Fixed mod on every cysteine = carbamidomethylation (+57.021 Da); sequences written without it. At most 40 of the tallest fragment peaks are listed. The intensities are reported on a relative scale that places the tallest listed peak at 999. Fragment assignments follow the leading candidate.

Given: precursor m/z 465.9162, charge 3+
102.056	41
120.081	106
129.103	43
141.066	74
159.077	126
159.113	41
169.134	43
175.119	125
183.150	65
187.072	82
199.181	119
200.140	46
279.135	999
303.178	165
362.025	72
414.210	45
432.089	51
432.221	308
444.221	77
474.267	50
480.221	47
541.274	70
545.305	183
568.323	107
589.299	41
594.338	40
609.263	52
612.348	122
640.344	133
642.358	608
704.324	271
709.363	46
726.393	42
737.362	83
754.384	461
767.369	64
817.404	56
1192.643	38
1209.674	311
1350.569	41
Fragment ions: {"y1+": 175.12, "y2+": 303.18, "y3+": 432.22, "y4+": 545.31, "y5+": 642.36, "y10+": 1209.67, "b2+": 187.07, "b4+": 444.22, "b5+": 541.27, "b6+": 640.34, "b7+": 754.38, "y3-H2O+": 414.21, "y10-NH3+": 1192.64, "b7-NH3+": 737.36, "a2+": 159.08, "a6+": 612.35, "a7+": 726.39, "imm(E)": 102.06}
Candidate: GETRPVNPLEQR (confidence 99%)
Chemical formula: C58H98N20O20
Precursor error: +0.1 ppm
Cleavages seen: 9 of 11
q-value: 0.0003
Order taken from the database: G1-E2, T3-R4

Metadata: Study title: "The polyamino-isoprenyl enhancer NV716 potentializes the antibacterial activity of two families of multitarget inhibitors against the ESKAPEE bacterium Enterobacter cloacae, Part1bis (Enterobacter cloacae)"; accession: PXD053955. Sample source (organism): Enterobacter cloacae. Experimental condition: strain: ATCC 23355; material: cell lysate; extract: streptavidin enrichment of click-labelled proteins. Digested with trypsin. Run on Q Exactive Plus. Multiply charged fragments may be listed at their singly charged m/z, since the data were charge-deconvoluted.